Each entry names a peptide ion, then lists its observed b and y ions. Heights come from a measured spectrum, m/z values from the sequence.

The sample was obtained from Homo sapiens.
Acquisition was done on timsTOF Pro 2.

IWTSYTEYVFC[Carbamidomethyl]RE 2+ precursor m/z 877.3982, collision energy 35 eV
401.218 / 590 [b3]
611.261 / 725 [y4]
651.314 / 792 [b5]
752.361 / 365 [b6]
873.392 / 1000 [y6]
1002.435 / 713 [y7]
1266.546 / 624 [y9]
1454.626 / 152 [y11]

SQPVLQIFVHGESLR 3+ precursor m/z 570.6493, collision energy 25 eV
216.098 / 615 [b2]
375.235 / 278 [y3]
529.293 / 65 [y9++]
561.299 / 375 [y5]
593.322 / 292 [y10++]
649.864 / 433 [y11++]
698.358 / 260 [y6]
699.399 / 387 [y12++]
747.925 / 1000 [y13++]
797.426 / 365 [y7]
944.495 / 320 [y8]
1057.579 / 68 [y9]

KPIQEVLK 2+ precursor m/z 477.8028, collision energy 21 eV
260.197 / 331 [y2]
359.265 / 296 [y3]
488.308 / 180 [y4]
596.340 / 224 [b5]
616.366 / 331 [y5]
695.409 / 417 [b6]
729.451 / 317 [y6]
808.493 / 319 [b7]
826.503 / 1000 [y7]

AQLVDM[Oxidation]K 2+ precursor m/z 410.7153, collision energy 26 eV
294.148 / 484 [y2]
409.175 / 952 [y3]
508.244 / 1000 [y4]
527.282 / 571 [b5]
621.328 / 683 [y5]
749.386 / 587 [y6]

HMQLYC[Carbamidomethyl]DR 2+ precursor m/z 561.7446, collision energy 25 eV
613.240 / 539 [y4]
673.313 / 632 [b5]
726.324 / 735 [y5]
854.383 / 812 [y6]
985.423 / 1000 [y7]

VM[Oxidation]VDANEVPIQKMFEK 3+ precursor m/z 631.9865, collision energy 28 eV
247.111 / 796 [b2]
423.224 / 916 [y3]
461.206 / 854 [b4]
510.781 / 927 [y8++]
532.244 / 1000 [b5]
560.315 / 691 [y9++]
646.286 / 806 [b6]
681.858 / 466 [y11++]
717.376 / 544 [y12++]
774.890 / 633 [y13++]
775.329 / 502 [b7]
810.418 / 649 [y6]
824.424 / 833 [y14++]
874.398 / 393 [b8]
874.423 / 618 [b15++]
897.942 / 639 [y15++]
923.502 / 482 [y7]
1020.555 / 560 [y8]
1119.623 / 167 [y9]

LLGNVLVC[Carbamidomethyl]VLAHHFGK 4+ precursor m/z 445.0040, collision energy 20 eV
227.175 / 154 [b2]
313.164 / 165 [y5++]
348.682 / 218 [y6++]
351.203 / 195 [y3]
398.240 / 367 [b4]
405.224 / 182 [y7++]
454.759 / 310 [y8++]
488.262 / 124 [y4]
497.308 / 514 [b5]
534.774 / 764 [y9++]
584.308 / 1000 [y10++]
610.392 / 373 [b6]
625.320 / 202 [y5]
640.850 / 307 [y11++]
690.384 / 101 [y12++]
696.358 / 327 [y6]
709.461 / 171 [b7]
775.917 / 129 [y14++]
809.442 / 225 [y7]
869.491 / 96 [b8]
908.510 / 113 [y8]
968.560 / 99 [b9]
1068.541 / 113 [y9]